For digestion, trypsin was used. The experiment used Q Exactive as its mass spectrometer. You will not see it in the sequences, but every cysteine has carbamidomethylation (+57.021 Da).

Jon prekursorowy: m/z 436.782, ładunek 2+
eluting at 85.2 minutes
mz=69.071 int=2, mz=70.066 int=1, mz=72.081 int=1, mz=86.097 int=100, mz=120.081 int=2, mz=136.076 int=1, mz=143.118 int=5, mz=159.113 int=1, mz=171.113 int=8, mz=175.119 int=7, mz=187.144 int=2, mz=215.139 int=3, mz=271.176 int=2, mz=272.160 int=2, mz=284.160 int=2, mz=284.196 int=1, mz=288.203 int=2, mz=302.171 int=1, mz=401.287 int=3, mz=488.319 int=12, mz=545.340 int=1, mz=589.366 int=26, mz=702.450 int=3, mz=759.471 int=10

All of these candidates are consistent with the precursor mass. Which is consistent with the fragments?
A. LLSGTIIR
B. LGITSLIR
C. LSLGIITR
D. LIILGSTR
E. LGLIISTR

B

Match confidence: 99%
Peak assignments: 86.097 imm L/I, 589.366 y5, 488.319 y4, 759.471 y7, 171.113 b2, 175.119 y1, 143.118 a2, 702.450 y6, 401.287 y3, 215.139 IT internal, 187.144 IT-CO internal, 271.176 y2-NH3, 272.160 GIT internal, 284.160 ITS-H2O internal, 288.203 y2, 284.196 b3, 302.171 ITS internal